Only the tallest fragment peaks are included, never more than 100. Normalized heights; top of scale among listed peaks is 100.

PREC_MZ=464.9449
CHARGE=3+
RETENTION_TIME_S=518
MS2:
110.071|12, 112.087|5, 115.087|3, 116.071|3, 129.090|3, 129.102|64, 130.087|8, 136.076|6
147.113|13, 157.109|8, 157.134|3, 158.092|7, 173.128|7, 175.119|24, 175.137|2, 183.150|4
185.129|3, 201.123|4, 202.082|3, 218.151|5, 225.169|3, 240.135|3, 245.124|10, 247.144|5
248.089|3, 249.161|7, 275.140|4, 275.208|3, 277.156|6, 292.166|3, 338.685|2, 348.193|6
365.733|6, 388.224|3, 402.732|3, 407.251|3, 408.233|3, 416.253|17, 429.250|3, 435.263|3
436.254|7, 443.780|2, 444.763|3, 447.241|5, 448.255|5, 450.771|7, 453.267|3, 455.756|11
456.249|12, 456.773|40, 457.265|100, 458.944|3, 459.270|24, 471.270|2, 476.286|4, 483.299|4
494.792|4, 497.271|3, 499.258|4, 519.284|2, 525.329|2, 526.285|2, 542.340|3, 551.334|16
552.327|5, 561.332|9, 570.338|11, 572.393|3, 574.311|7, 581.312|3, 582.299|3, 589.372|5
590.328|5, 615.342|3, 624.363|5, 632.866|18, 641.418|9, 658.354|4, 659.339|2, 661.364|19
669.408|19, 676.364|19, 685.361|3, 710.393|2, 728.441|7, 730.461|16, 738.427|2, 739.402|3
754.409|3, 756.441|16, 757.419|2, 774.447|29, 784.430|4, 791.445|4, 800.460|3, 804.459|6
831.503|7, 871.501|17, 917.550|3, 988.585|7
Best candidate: KYLALKDGTQKK 99%
Modifications: none
Chemical formula: C63H109N17O18
Calculated monoisotopic mass: 1391.8136 Da
Precursor error: -0.6 ppm
Matched intensity: 32%
Bond coverage: 9 of 11
Protein: Uncharacterized protein (Amuc_1426, B2UKX5)
Location: 195-206
Taxon: Akkermansia muciniphila
Order taken from the database: G8-Q10
Assigned peaks: 129.102: y1-H2O, 130.087: y1-NH3, 136.076: imm Y, 147.113: y1, 275.140: b2-NH3, 275.208: y2, 292.166: b2, 338.685: y6^2, 348.193: YLA internal, 388.224: b3-NH3, 402.732: y7^2, 408.233: b7-NH3^2, 436.254: b8-H2O^2, 458.944: prec-H2O^3, 459.270: y8^2, 476.286: b4, 494.792: y9^2, 551.334: y10^2, 561.332: y5, 589.372: b5, 615.342: b11-NH3^2, 632.866: y11^2, 658.354: y6-H2O, 659.339: y6-NH3, 676.364: y6, 804.459: y7, 871.501: b8-H2O, 917.550: y8, 988.585: y9
Probably mixed in: RLAAASVSR, charge 2, m/z 465.78; its peaks: 175.119: y1, 448.255: y4, 570.338: b6, 590.328: y6, 661.364: y7, 669.408: b7, 756.441: b8, 774.447: y8

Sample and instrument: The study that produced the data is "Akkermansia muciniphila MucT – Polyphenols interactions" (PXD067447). Species: Akkermansia muciniphila ATCC BAA-835. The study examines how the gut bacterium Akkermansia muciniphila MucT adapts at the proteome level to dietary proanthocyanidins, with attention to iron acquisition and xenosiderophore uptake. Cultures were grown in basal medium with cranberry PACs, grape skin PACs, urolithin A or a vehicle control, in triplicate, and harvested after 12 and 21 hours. Experimental condition: strain: MucT (ATCC BAA-835); material: cells; medium: basal medium; treatment: vehicle control; time: 21 h. Digestion was done with trypsin. Fragmentation was carried out by HCD, with Orbitrap Exploris 480 as the instrument.